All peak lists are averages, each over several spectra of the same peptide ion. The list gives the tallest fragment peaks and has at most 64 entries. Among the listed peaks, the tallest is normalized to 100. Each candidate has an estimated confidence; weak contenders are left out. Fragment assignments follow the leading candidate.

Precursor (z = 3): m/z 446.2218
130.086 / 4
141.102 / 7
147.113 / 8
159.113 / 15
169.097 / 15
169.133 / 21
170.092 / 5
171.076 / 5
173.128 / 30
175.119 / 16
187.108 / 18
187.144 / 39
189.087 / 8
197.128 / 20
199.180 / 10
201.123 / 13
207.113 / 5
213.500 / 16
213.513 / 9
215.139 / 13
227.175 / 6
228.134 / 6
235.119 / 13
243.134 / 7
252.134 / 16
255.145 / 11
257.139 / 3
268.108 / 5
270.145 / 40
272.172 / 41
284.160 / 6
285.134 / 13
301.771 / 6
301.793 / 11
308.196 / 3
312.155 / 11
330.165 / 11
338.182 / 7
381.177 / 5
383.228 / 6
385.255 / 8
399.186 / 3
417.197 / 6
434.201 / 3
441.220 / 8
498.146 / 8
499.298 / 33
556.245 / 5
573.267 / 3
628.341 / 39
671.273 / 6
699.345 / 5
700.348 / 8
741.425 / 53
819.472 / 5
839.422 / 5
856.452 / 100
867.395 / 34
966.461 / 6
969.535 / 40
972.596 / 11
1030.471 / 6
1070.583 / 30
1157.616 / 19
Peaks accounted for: 175.119 y1 +R, 272.172 y2 +P, 385.255 y3 +L, 499.298 y4 +N, 628.341 y5 +E, 741.425 y6 +L, 856.452 y7 +D, 969.535 y8 +L, 1070.583 y9 +T, 255.145 y2-17, 839.422 y7-17, 169.097 b2-98, 270.145 b3-98, 383.228 b4-98, 187.144 internal TL-28, 197.128 internal TL-18, 215.139 internal TL, 228.134 internal NL, 243.134 internal LE, 312.155 internal TLD-18, 330.165 internal TLD
ID: VS[+79.9663]TLDLENLPR
Conf.: 0.70
Also possible: VST[+79.9663]LDLENLPR (0.25)
Positional isomers that this scan does not fully resolve.
Source protein: Asparagine--tRNA ligase (asnS, P0A8M0)
Residues: 179-189
Organism: Escherichia coli

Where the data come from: Derived from Escherichia coli. Which fragmentation method? HCD.